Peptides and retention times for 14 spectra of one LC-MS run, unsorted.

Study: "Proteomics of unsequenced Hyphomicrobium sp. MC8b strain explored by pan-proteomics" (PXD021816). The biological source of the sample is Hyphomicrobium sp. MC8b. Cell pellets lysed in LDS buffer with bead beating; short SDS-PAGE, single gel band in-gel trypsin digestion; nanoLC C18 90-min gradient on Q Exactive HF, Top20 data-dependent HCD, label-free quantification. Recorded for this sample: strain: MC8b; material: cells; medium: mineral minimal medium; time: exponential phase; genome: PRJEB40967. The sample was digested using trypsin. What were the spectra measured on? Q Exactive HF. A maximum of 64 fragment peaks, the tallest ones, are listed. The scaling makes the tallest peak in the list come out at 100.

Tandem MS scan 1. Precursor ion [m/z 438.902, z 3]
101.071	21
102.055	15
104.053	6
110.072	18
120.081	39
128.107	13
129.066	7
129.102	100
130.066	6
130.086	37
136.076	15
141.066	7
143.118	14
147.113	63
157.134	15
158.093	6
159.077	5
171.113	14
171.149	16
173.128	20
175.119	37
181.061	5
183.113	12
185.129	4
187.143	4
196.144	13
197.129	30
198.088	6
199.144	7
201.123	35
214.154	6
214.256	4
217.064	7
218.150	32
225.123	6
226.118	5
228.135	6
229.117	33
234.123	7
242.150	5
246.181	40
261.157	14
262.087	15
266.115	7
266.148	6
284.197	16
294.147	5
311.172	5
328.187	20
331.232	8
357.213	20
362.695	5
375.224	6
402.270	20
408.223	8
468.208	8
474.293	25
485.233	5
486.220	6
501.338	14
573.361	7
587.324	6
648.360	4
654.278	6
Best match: QLEDQGAVVEVK
ID confidence: 99%
Assignments: a1 (101.071) | Imm-E (102.055) | y1-18 (129.102) | y1-17 (130.086) | y1 (147.113) | a2 (214.154) | b2-17 (225.123) | internal GAV (228.135) | b2 (242.150) | y2 (246.181) | internal VVE (328.187) | y3-18 (357.213) | y3 (375.224) | b4-18 (468.208) | y4 (474.293) | b4 (486.220) | y5 (573.361) | b6-17 (654.278)
tR = 37.3 min

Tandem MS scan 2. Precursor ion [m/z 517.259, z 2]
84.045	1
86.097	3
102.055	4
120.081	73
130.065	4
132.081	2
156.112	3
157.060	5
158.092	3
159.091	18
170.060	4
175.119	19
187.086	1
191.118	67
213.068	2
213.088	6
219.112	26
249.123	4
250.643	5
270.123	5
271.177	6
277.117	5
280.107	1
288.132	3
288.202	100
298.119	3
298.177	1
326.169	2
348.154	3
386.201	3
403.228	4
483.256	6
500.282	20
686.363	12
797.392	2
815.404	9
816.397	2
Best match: AFEWPDIR
ID confidence: 99%
Assignments: Imm-E-18 (84.045) | Imm-L/I (86.097) | Imm-E (102.055) | Imm-F (120.081) | y1-17 (158.092) | Imm-W (159.091) | y1 (175.119) | a2 (191.118) | internal PD (213.088) | b2 (219.112) | internal FE-28 (249.123) | y4(2+) (250.643) | y2-17 (271.177) | internal FE (277.117) | y2 (288.202) | internal PDI (326.169) | b3 (348.154) | y3-17 (386.201) | y3 (403.228) | y4-17 (483.256) | y4 (500.282) | y5 (686.363) | y6-18 (797.392) | y6 (815.404)
tR = 70.2 min

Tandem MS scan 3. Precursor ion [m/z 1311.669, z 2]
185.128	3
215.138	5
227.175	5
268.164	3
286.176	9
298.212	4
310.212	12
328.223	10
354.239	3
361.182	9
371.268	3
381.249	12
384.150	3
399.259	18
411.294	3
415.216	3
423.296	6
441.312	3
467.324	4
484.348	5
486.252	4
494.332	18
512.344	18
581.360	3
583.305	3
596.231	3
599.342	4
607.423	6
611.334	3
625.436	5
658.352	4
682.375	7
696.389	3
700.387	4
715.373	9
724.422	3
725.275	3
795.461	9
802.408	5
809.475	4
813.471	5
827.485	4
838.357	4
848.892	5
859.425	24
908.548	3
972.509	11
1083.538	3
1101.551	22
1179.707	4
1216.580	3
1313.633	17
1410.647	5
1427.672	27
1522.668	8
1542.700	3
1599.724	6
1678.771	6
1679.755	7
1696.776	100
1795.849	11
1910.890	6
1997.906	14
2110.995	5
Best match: LLTLAISDVPGDNPDEIGSGPTVADR
ID confidence: 99%
Assignments: internal LA (185.128) | internal LT (215.138) | b2 (227.175) | internal TLA-18 (268.164) | internal TLA (286.176) | internal LAI (298.212) | b3-18 (310.212) | b3 (328.223) | y3 (361.182) | internal PGDN (384.150) | internal LTLA (399.259) | internal ISDV (415.216) | b4-18 (423.296) | a5 (484.348) | b5-18 (494.332) | b5 (512.344) | internal PGDNPD (596.231) | b6-18 (607.423) | y6 (658.352) | y7 (715.373) | y8 (802.408) | b8-18 (809.475) | b8 (827.485) | y17(2+) (848.892) | y9 (859.425) | b9-18 (908.548) | y10 (972.509) | y11-18 (1083.538) | y11 (1101.551) | y12 (1216.580) | y13 (1313.633) | y14-17 (1410.647) | y14 (1427.672) | y15 (1542.700) | y16 (1599.724) | y17-18 (1678.771) | y17-17 (1679.755) | y17 (1696.776) | y18 (1795.849) | y20 (1997.906) | y21 (2110.995)
tR = 80.0 min

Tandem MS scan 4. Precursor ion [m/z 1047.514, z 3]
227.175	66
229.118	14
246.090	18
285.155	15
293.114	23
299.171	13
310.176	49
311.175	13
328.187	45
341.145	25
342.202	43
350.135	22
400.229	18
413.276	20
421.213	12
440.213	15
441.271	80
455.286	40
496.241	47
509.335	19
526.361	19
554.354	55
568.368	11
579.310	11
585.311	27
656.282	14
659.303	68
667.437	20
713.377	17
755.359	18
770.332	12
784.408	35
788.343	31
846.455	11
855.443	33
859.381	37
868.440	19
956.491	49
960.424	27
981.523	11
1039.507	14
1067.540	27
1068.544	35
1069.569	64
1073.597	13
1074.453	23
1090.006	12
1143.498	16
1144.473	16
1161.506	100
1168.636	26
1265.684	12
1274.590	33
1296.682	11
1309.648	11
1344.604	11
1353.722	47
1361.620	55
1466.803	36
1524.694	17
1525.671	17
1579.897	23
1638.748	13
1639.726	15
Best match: LIVDLIYEGGIANMNYSISNTAEYGEYK
ID confidence: 98%
Assignments: b2 (227.175) | internal DL (229.118) | internal NM (246.090) | internal YE (293.114) | internal IAN (299.171) | y2 (310.176) | internal IVD (328.187) | internal DLI (342.202) | internal YEG (350.135) | a4 (413.276) | y3-18 (421.213) | b4 (441.271) | y4 (496.241) | a5 (526.361) | b5 (554.354) | y5 (659.303) | b6 (667.437) | y6-18 (770.332) | y6 (788.343) | y7 (859.381) | y8 (960.424) | b10 (1073.597) | y10-18 (1143.498) | y10-17 (1144.473) | y10 (1161.506) | y11 (1274.590) | y12-17 (1344.604) | y12 (1361.620) | y13 (1524.694)
tR = 85.8 min

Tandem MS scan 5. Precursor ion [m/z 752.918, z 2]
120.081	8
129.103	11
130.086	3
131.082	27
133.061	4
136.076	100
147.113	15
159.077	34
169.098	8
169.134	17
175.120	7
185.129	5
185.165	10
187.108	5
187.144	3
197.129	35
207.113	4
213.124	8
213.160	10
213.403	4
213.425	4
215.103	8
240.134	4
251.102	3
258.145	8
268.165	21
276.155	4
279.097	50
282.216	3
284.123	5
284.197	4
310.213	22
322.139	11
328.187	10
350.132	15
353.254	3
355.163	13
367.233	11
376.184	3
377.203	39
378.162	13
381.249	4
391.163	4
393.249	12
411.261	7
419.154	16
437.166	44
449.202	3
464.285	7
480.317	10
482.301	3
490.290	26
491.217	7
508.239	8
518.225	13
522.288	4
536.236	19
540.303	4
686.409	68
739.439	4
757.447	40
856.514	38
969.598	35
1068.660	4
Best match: SAYDVIVAPVITEK
ID confidence: 99%
Assignments: y1-18 (129.103) | y1-17 (130.086) | a2 (131.082) | Imm-Y (136.076) | y1 (147.113) | b2 (159.077) | internal AP (169.098) | internal PV-28 (169.134) | internal VI-28 (185.165) | internal DV-28 (187.108) | internal PV (197.129) | internal VI (213.160) | internal DV (215.103) | internal YD-28 (251.102) | y2-18 (258.145) | internal VAP (268.165) | y2 (276.155) | internal YD (279.097) | internal IVA (284.197) | internal PVI (310.213) | b3 (322.139) | internal DVI (328.187) | internal AYD (350.132) | internal VAPV (367.233) | y3 (377.203) | internal IVAP (381.249) | internal PVIT (411.261) | b4-18 (419.154) | b4 (437.166) | internal AYDV (449.202) | y4 (490.290) | a5 (508.239) | b5-18 (518.225) | b5 (536.236) | internal PVITE (540.303) | y6 (686.409) | y7-18 (739.439) | y7 (757.447) | y8 (856.514) | y9 (969.598) | y10 (1068.660)
tR = 73.2 min

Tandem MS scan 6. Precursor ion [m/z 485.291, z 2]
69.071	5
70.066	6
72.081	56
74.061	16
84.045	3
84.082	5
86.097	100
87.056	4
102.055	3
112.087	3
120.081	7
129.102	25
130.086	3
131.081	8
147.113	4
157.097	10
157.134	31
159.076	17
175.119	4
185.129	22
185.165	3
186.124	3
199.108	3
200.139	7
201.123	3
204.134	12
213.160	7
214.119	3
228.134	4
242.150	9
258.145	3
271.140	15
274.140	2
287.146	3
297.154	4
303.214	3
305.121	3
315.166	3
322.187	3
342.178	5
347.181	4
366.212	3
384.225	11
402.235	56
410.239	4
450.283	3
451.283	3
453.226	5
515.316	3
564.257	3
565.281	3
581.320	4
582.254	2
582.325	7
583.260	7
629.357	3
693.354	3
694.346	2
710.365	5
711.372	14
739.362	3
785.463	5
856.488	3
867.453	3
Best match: IAGVNIPTGK
ID confidence: 99%
Assignments: Imm-P (70.066) | Imm-V (72.081) | Imm-T (74.061) | Imm-K-17 (84.082) | Imm-L/I (86.097) | Imm-N (87.056) | y1-18 (129.102) | y1-17 (130.086) | internal TG-28 (131.081) | y1 (147.113) | internal GV (157.097) | a2 (157.134) | internal TG (159.076) | b2 (185.129) | y2-18 (186.124) | internal PT (199.108) | internal NI-28 (200.139) | y2 (204.134) | internal VN (214.119) | internal NI (228.134) | b3 (242.150) | internal GVN (271.140) | internal AGVN (342.178) | y4-18 (384.225) | y4 (402.235) | y5 (515.316) | y6 (629.357) | y9 (856.488)
tR = 42.7 min

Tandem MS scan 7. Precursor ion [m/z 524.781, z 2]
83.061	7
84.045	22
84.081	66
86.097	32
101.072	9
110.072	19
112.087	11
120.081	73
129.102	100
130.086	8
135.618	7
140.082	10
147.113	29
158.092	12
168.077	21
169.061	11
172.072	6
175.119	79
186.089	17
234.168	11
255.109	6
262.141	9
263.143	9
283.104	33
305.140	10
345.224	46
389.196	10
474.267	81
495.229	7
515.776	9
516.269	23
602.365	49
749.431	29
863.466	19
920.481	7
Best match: QGNFKEAVR
ID confidence: 99%
Assignments: Imm-E-18 (84.045) | Imm-K-17 (84.081) | a1 (101.072) | Imm-R-17 (112.087) | Imm-F (120.081) | a2 (158.092) | b2-18 (168.077) | b2-17 (169.061) | internal GN (172.072) | y1 (175.119) | b2 (186.089) | b3-17 (283.104) | y3 (345.224) | y4 (474.267) | parent-18(2+) (515.776) | parent-17(2+) (516.269) | y5 (602.365) | y6 (749.431) | y7 (863.466) | y8 (920.481)
tR = 11.6 min

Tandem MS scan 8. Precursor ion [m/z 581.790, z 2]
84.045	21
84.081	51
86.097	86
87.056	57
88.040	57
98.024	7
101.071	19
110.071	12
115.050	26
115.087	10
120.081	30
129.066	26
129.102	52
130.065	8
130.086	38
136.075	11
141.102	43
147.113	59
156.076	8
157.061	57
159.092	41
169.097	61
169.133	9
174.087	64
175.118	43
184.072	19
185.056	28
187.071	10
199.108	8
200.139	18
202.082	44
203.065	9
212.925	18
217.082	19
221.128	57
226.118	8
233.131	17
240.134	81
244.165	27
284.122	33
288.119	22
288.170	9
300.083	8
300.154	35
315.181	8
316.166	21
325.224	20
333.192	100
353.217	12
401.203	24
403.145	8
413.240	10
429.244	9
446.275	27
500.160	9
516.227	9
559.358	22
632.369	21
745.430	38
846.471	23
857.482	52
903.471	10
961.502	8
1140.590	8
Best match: NSDTGELLWK
ID confidence: 99%
Assignments: Imm-E-18 (84.045) | Imm-K-17 (84.081) | Imm-L/I (86.097) | a1 (87.056) | Imm-D (88.040) | y1-18 (129.102) | y1-17 (130.086) | y1 (147.113) | Imm-W (159.092) | a2 (174.087) | b2-18 (184.072) | b2-17 (185.056) | b2 (202.082) | internal TGE (288.119) | b3-17 (300.083) | internal GEL (300.154) | y2-18 (315.181) | y2-17 (316.166) | y2 (333.192) | internal TGEL (401.203) | internal DTGE (403.145) | internal GELL (413.240) | y3-17 (429.244) | y3 (446.275) | y4 (559.358) | y6 (745.430) | y7 (846.471) | y8 (961.502)
tR = 54.2 min

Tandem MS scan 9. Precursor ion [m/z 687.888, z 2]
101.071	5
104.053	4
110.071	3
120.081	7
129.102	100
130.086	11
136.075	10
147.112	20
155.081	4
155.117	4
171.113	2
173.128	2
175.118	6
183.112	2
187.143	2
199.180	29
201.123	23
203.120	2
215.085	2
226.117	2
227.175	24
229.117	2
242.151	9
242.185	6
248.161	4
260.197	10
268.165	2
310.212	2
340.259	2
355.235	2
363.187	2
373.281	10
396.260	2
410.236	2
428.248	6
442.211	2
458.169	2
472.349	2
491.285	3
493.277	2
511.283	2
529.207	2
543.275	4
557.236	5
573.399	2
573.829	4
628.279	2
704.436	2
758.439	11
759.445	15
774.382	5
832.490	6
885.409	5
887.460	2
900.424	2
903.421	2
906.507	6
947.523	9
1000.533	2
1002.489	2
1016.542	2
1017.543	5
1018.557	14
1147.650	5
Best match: DLKADGAMTVLLK
ID confidence: 99%
Assignments: Imm-M (104.053) | y1-18 (129.102) | y1-17 (130.086) | y1 (147.112) | a2 (201.123) | b2 (229.117) | y2-18 (242.185) | y2 (260.197) | y3 (373.281) | b4-18 (410.236) | b4 (428.248) | y4 (472.349) | b5 (543.275) | y5 (573.399) | y11(2+) (573.829) | y6 (704.436) | y7-17 (758.439) | y8 (832.490) | b9-18 (885.409) | b9 (903.421) | y9 (947.523) | b10 (1002.489) | y10 (1018.557)
tR = 64.0 min

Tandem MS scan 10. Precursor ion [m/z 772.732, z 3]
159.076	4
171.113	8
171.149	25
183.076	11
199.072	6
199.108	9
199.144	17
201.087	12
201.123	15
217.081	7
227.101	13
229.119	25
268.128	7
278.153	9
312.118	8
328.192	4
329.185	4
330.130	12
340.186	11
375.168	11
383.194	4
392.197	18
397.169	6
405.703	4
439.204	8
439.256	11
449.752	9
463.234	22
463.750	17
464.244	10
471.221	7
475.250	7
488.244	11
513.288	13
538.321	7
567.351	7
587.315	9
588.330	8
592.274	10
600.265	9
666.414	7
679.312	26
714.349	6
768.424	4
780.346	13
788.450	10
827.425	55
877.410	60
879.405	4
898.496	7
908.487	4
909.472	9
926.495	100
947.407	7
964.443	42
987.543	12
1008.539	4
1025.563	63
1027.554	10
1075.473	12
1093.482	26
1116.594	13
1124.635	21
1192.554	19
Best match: ASSNKPELVVVVESPTSEANMK
ID confidence: 99%
Assignments: b2 (159.076) | internal PT-28 (171.113) | internal VV-28 (171.149) | internal EA-18 (183.076) | internal ES-18 (199.072) | internal PT (199.108) | internal VV (199.144) | internal EA (201.087) | internal VE-28 (201.123) | internal ES (217.081) | internal PE (227.101) | internal VE (229.119) | y2 (278.153) | internal PEL (340.186) | y3-17 (375.168) | y3 (392.197) | b8-17(2+) (405.703) | y8(2+) (439.204) | internal PELV (439.256) | y4 (463.234) | b9(2+) (463.750) | b5-17 (471.221) | b5 (488.244) | b10(2+) (513.288) | internal PELVV (538.321) | y5 (592.274) | internal PTSEAN (600.265) | y6 (679.312) | b7 (714.349) | b8 (827.425) | y8 (877.410) | a9 (898.496) | b9-18 (908.487) | b9-17 (909.472) | b9 (926.495) | y9-17 (947.407) | y9 (964.443) | b10-17 (1008.539) | b10 (1025.563) | y10-18 (1075.473) | y10 (1093.482) | b11 (1124.635) | y11 (1192.554)
tR = 52.9 min

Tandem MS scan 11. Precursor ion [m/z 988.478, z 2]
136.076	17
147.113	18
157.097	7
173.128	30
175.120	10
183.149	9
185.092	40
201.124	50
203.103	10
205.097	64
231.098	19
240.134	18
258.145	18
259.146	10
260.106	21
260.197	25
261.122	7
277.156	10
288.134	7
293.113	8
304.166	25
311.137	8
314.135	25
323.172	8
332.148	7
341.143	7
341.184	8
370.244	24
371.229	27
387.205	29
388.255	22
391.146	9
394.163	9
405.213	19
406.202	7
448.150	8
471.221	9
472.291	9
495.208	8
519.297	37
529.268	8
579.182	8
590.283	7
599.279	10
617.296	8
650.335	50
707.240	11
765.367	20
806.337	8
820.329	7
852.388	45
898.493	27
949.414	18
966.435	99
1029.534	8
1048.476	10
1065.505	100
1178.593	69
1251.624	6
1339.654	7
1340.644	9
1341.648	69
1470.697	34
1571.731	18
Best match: FGVTTEYLVNSDMMQIK
ID confidence: 99%
Assignments: Imm-Y (136.076) | y1 (147.113) | internal GV (157.097) | internal VT-28 (173.128) | internal TT-18 (185.092) | internal VT (201.124) | internal TT (203.103) | b2 (205.097) | internal TE (231.098) | internal GVT-18 (240.134) | internal GVT (258.145) | internal MQ (260.106) | y2 (260.197) | internal YL (277.156) | internal EY (293.113) | b3 (304.166) | internal TTE-18 (314.135) | internal TTE (332.148) | y3-18 (370.244) | y3-17 (371.229) | b4-18 (387.205) | y3 (388.255) | internal MMQ (391.146) | internal TEY (394.163) | b4 (405.213) | internal NSDM (448.150) | internal TTEY (495.208) | y4 (519.297) | b6-18 (617.296) | y5 (650.335) | y6 (765.367) | y7 (852.388) | y8-17 (949.414) | y8 (966.435) | y9-17 (1048.476) | y9 (1065.505) | y10 (1178.593) | y11 (1341.648) | y12 (1470.697) | y13 (1571.731)
tR = 79.9 min

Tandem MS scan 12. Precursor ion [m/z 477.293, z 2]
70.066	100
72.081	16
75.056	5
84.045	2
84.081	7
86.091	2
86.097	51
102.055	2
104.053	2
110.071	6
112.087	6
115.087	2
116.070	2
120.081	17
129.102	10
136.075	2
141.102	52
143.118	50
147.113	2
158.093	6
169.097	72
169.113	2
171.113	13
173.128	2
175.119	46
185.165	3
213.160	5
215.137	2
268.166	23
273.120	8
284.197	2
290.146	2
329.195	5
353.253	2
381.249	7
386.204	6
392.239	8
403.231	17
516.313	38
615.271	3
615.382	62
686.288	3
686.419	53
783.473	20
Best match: GIPAVLIDR
ID confidence: 99%
Assignments: Imm-P (70.066) | Imm-V (72.081) | Imm-L/I (86.097) | Imm-R-17 (112.087) | internal PA-28 (141.102) | a2 (143.118) | y1-17 (158.093) | internal PA (169.097) | b2 (171.113) | y1 (175.119) | internal VL-28 (185.165) | internal VL (213.160) | b3 (268.166) | y2-17 (273.120) | internal AVL (284.197) | y2 (290.146) | internal IPAV (381.249) | y3-17 (386.204) | y7(2+) (392.239) | y3 (403.231) | y4 (516.313) | y5 (615.382) | y6 (686.419) | y7 (783.473)
tR = 58.5 min

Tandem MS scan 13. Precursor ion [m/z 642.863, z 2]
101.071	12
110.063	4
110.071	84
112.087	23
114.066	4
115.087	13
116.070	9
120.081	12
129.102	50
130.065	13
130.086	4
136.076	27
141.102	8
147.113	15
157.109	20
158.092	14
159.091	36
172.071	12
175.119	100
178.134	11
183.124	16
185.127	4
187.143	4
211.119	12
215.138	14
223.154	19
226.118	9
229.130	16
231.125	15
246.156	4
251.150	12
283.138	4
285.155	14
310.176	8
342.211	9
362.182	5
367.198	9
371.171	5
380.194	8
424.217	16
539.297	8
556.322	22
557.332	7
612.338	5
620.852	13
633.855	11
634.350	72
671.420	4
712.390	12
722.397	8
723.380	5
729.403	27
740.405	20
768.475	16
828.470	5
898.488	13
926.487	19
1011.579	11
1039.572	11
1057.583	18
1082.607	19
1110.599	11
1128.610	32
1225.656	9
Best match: RAGATVPSWLAR
ID confidence: 99%
Assignments: Imm-R-17 (112.087) | y1-18 (157.109) | y1-17 (158.092) | Imm-W (159.091) | y1 (175.119) | internal LA (185.127) | b2-17 (211.119) | y2-17 (229.130) | y2 (246.156) | y3-17 (342.211) | internal PSW (371.171) | b6-17 (539.297) | b6 (556.322) | parent-18(2+) (633.855) | parent-17(2+) (634.350) | y6-17 (712.390) | b8-18 (722.397) | b8-17 (723.380) | y6 (729.403) | b8 (740.405) | y7 (828.470) | a9 (898.488) | b9 (926.487) | a10 (1011.579) | b10 (1039.572) | y10 (1057.583) | a11 (1082.607) | b11 (1110.599) | y11 (1128.610)
tR = 43.2 min

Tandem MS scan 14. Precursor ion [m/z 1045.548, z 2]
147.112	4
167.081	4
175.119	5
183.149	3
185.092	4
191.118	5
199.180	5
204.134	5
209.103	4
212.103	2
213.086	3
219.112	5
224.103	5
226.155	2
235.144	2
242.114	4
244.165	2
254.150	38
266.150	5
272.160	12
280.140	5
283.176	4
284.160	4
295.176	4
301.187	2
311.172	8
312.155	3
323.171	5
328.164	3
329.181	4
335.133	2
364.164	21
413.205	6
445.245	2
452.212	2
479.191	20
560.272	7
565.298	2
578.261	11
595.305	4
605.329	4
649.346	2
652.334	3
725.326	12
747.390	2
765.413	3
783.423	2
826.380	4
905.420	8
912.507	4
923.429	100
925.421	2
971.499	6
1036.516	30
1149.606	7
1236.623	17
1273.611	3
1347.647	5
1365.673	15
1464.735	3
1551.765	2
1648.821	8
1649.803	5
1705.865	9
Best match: GTLIGPSVESLLPTFVDC(+57.02)GK
ID confidence: 99%
Assignments: y1 (147.112) | internal PS-18 (167.081) | internal PS (185.092) | y2 (204.134) | internal GPS-18 (224.103) | internal GPS (242.114) | a3 (244.165) | b3-18 (254.150) | internal PSV-18 (266.150) | b3 (272.160) | internal PSV (284.160) | y3 (364.164) | internal PSVE (413.205) | internal PTFV (445.245) | y4 (479.191) | internal PTFVD (560.272) | y5 (578.261) | y6 (725.326) | y7 (826.380) | y8-18 (905.420) | y8 (923.429) | y9 (1036.516) | y10 (1149.606) | y11 (1236.623) | y12-18 (1347.647) | y12 (1365.673) | y13 (1464.735) | y14 (1551.765) | y15 (1648.821) | y16 (1705.865)
tR = 85.3 min